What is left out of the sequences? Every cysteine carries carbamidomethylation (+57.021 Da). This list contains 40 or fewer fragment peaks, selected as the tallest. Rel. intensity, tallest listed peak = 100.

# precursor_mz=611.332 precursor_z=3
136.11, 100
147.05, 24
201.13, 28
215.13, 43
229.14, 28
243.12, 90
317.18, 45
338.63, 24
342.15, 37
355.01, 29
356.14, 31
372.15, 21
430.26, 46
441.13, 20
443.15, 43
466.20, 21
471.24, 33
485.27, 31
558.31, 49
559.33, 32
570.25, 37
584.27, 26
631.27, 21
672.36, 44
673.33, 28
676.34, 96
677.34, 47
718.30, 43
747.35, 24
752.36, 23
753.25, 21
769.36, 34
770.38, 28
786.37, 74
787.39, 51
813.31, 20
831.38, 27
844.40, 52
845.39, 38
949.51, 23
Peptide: LEIEVVEAYNNGALGIK
Chance of being right: 99%
Competing matches: n/a
Modified residues: none
Formula: C82H134N20O27
Monoisotopic mass: 1830.9727 Da
Explained intensity: 41%
Bond coverage: 11 of 16
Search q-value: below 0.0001
Protein: Hemolysin-type calcium-binding region (Tery_0424, Q119E0)
Protein's organism: Trichodesmium erythraeum
Precursor neutral mass: 1830.974 Da
Order not shown by the fragments: L1-E2, V6-A8, G12-A13, G15-I16
Fragment matches:
136.11, 100 <immonium Y>
147.05, 24 <y(1)>
201.13, 28 <none>
215.13, 43 <a(2)>
229.14, 28 <none>
243.12, 90 <b(2)>
317.18, 45 <y(3)>
338.63, 24 <none>
342.15, 37 <none>
355.01, 29 <none>
356.14, 31 <b(3)>
372.15, 21 <none>
430.26, 46 <y(4)>
441.13, 20 <none>
443.15, 43 <none>
466.20, 21 <none>
471.24, 33 <none>
485.27, 31 <b(4)>
558.31, 49 <y(6)>
559.33, 32 <none>
570.25, 37 <none>
584.27, 26 <b(5)>
631.27, 21 <none>
672.36, 44 <y(7)>
673.33, 28 <none>
676.34, 96 <none>
677.34, 47 <none>
718.30, 43 <none>
747.35, 24 <none>
752.36, 23 <none>
753.25, 21 <none>
769.36, 34 <none>
770.38, 28 <none>
786.37, 74 <y(8)>
787.39, 51 <none>
813.31, 20 <none>
831.38, 27 <none>
844.40, 52 <none>
845.39, 38 <none>
949.51, 23 <y(9)>

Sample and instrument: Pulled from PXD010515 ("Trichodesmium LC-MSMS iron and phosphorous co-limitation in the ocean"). The sample was taken from Trichodesmium erythraeum IMS101. Protein digestion was performed with trypsin. The experiment used Orbitrap Fusion as its mass spectrometer. Fragments were measured at unit resolution, so match them within 0.5 m/z.